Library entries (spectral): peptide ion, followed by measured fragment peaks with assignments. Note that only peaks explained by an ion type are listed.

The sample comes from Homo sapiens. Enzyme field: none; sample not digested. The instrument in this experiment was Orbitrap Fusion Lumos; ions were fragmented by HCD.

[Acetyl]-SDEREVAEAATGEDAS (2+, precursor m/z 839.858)
143.08[5] = int(AA)
159.08[28] = y2-H2O
187.07[22] = int(GE)
229.12[20] = int(EV)
270.11[7] = int(TGE-H2O)
274.10[16] = y3-H2O
288.12[9] = int(TGE)
302.10[27] = int(GED)
373.14[19] = int(GEDA)
403.15[36] = y4-H2O
460.17[9] = y5-H2O
479.71[29] = b8++
515.23[19] = b9++
561.22[14] = y6-H2O
579.23[12] = y6
620.78[7] = b12-H2O++
642.23[8] = b5-NH3
659.26[18] = b5
685.30[12] = b13-H2O++
730.33[7] = a6
758.33[36] = b6
811.37[14] = b7-H2O
829.37[50] = b7
958.41[100] = b8
1001.45[10] = a9
1029.45[81] = b9
1072.49[33] = a10
1100.49[100] = b10
1183.51[9] = b11-H2O
1201.53[31] = b11
1258.55[17] = b12
1387.59[28] = b13
1502.63[15] = b14
Confidence: 99%

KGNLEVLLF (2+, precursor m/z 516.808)
120.08[39] = imm. F
166.09[65] = y1
199.18[3] = int(LL-CO)
201.12[7] = int(EV-CO)
227.18[3] = int(LL)
229.12[5] = int(EV)
279.17[20] = y2
300.17[2] = b3
321.18[2] = b6++
342.20[2] = int(LEV)
413.25[5] = b4
414.20[2] = int(GNLE)
542.29[11] = b5
613.37[4] = a6
623.35[3] = b6-H2O
624.34[3] = b6-NH3
641.36[59] = b6
726.45[10] = a7
736.44[5] = b7-H2O
737.42[6] = b7-NH3
754.45[100] = b7
839.54[6] = a8
849.52[2] = b8-H2O
867.53[40] = b8
Confidence: 99%

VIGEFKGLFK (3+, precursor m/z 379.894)
120.08[80] = imm. F
129.10[96] = y1-H2O
130.09[36] = y1-NH3
147.11[41] = y1
185.16[100] = a2
213.16[23] = b2
276.17[23] = y2-H2O
294.18[33] = y2
299.21[8] = int(KGL)
334.14[8] = int(GEF)
370.23[22] = y6++
425.74[26] = y7-H2O++
463.26[41] = y8++
464.29[53] = y4
519.80[10] = y9++
592.38[39] = y5
739.45[52] = y6
925.52[35] = y8
Confidence: 99%

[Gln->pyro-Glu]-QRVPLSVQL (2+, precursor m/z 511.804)
114.09[2] = y1-H2O
132.10[32] = y1
159.11[10] = int(SV-CO)
187.11[6] = int(SV)
197.13[10] = int(VP)
211.14[3] = int(PL)
228.13[9] = int(VQ)
242.15[46] = y2-H2O
243.13[40] = y2-NH3
260.16[22] = y2
268.14[6] = b2
323.69[34] = b6-H2O++
332.69[19] = b6++
339.21[4] = a3
359.23[9] = y3
367.21[10] = b3
373.22[6] = b7-H2O++
549.35[10] = a5
577.35[33] = b5
636.39[8] = a6
646.37[69] = b6-H2O
664.38[100] = b6
735.45[64] = a7
745.44[4] = b7-H2O
763.45[85] = b7
863.51[8] = a8
891.51[54] = b8
Confidence: 99%

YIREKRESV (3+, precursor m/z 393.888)
118.09[7] = y1
136.08[96] = imm. Y
205.12[4] = y2
208.62[1] = b3-NH3++
249.16[15] = a2
270.19[2] = int(IR)
277.15[3] = b2
309.68[1] = y5++
387.88[3] = prec-H2O+++
388.21[7] = prec-NH3+++
399.23[2] = int(IRE)
423.75[4] = b6++
433.26[2] = b3
443.25[3] = y7-H2O++
443.74[9] = y7-NH3++
452.25[32] = y7++
488.27[6] = b7++
490.26[4] = y4
499.79[10] = y8-H2O++
500.29[13] = y8-NH3++
508.80[100] = y8++
522.78[9] = b8-H2O++
527.33[2] = int(IREK)
531.79[13] = b8++
534.30[2] = a4
562.30[3] = b4
618.36[5] = y5
690.40[2] = b5
747.40[4] = y6
Confidence: 99%

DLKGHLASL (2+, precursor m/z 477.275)
110.07[21] = imm. H
132.10[44] = y1
201.12[93] = a2
219.13[83] = y2
229.12[13] = b2
276.15[15] = b5++
290.17[7] = y3
308.17[12] = int(GHL)
323.18[6] = int(KGH)
332.69[42] = b6++
354.21[20] = y7-H2O++
363.22[13] = y7++
368.21[35] = b7++
379.21[12] = int(GHLA)
402.72[23] = b8-H2O++
403.25[6] = y4
411.73[29] = b8++
419.76[22] = y8++
436.27[19] = int(LKGH)
468.27[21] = prec-H2O++
523.30[14] = a5
551.29[100] = b5
597.34[19] = y6
636.38[13] = a6
664.38[28] = b6
707.42[22] = y7-H2O
717.41[9] = b7-H2O
725.43[48] = y7
735.42[38] = b7
822.45[10] = b8
Confidence: 99%